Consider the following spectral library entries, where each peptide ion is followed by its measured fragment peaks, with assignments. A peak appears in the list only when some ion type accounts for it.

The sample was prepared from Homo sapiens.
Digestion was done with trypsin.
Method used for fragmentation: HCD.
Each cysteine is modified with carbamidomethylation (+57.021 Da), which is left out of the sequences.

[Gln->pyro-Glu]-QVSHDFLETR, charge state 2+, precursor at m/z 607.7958
110.072 / 25 Imm-H | 158.093 / 4 y1-NH3 | 175.120 / 15 y1 | 183.113 / 8 a2 | 197.104 / 13 SH-CO internal | 211.110 / 1 b2 |
225.100 / 13 SH internal | 253.094 / 9 HD internal | 259.142 / 7 y2-NH3 | 276.168 / 100 y2 | 298.139 / 1 b3 | 322.116 / 2 SHD-H2O internal |
340.126 / 10 SHD internal | 387.202 / 2 y3-H2O | 405.210 / 25 y3 | 407.205 / 36 a4 | 417.189 / 11 b4-H2O | 435.200 / 28 b4 |
450.226 / 2 y7-H2O^2 | 459.229 / 46 y7^2 | 487.192 / 1 SHDF internal | 493.740 / 6 y8-H2O^2 | 502.746 / 28 y8^2 | 518.297 / 27 y4 |
522.229 / 2 a5 | 550.227 / 59 b5 | 598.791 / 26 p-H2O^2 | 665.364 / 63 y5 | 669.300 / 11 a6 | 697.295 / 35 b6 |
762.382 / 2 y6-H2O | 780.390 / 94 y6 | 810.381 / 17 b7 | 911.428 / 2 a8 | 917.455 / 8 y7 | 939.427 / 29 b8 |
1004.483 / 6 y8
Posterior probability: 0.99

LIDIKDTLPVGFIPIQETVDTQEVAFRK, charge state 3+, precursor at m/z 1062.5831
120.080 / 31 Imm-F | 129.102 / 19 y1-H2O | 183.149 / 25 LP-CO internal | 199.180 / 20 a2 | 211.143 / 21 LP internal | 227.175 / 12 b2 |
254.150 / 13 PVG internal | 339.201 / 27 PIQ internal | 342.202 / 49 b3 | 401.217 / 27 PVGF internal | 427.292 / 17 a4 | 455.285 / 14 b4 |
468.241 / 24 PIQE internal | 514.299 / 30 PVGFI internal | 521.320 / 17 y4 | 620.385 / 15 y5 | 656.878 / 14 b12^2 | 698.405 / 19 b6 |
749.417 / 13 y6 | 767.379 / 14 y13-NH3^2 | 775.884 / 18 y13^2 | 799.452 / 14 b7 | 872.455 / 12 y15-NH3^2 | 877.490 / 12 y7 |
880.960 / 100 y15^2 | 894.525 / 17 b8-H2O | 912.533 / 45 b8 | 937.511 / 12 y16^2 | 978.531 / 27 y8 | 1093.559 / 29 y9 |
1137.603 / 59 y20^2 | 1165.669 / 29 b11 | 1192.630 / 17 y10 | 1244.688 / 13 y22^2 | 1293.681 / 27 y11 | 1302.203 / 12 y23^2 |
1312.746 / 27 b12 | 1422.698 / 35 y12 | 1425.825 / 36 b13 | 1550.777 / 16 y13 | 1760.913 / 90 y15
Posterior probability: 0.99